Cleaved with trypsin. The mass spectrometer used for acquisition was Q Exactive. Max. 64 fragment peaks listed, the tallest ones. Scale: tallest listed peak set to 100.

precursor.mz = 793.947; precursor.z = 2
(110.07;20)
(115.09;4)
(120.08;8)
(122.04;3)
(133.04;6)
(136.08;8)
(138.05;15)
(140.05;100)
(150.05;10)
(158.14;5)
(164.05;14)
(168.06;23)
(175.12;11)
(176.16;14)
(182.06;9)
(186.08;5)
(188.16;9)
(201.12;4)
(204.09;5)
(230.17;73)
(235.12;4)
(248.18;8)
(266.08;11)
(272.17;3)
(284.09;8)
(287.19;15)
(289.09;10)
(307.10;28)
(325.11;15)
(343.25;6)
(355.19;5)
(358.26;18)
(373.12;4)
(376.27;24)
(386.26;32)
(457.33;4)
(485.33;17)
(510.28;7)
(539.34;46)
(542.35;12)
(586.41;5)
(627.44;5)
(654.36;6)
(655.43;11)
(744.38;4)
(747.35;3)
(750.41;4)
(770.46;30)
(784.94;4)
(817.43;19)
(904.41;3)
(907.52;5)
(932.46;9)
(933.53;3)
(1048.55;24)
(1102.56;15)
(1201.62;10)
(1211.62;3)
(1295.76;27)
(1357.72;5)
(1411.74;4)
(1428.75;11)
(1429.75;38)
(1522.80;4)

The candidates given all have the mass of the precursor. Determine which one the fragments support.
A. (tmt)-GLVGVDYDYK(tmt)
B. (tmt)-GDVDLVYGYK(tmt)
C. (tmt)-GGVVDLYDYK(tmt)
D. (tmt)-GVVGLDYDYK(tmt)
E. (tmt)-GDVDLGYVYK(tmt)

D
Counting the matched b and y ions gives 11 for A, 5 for B, 10 for C, 16 for D and 5 for E.

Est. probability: 99%
Labelled peaks: {"Imm-Y": 136.08, "cleaved tag": 230.17, "b1": 287.19, "a2": 358.26, "y1": 376.27, "b2": 386.26, "a3": 457.33, "b3": 485.33, "y2": 539.34, "b4": 542.35, "a5": 627.44, "y3": 654.36, "b5": 655.43, "b6": 770.46, "parent-H2O(2+)": 784.94, "y4": 817.43, "y5": 932.46, "b7": 933.53, "b8": 1048.55, "y7": 1102.56, "y8": 1201.62, "b9": 1211.62}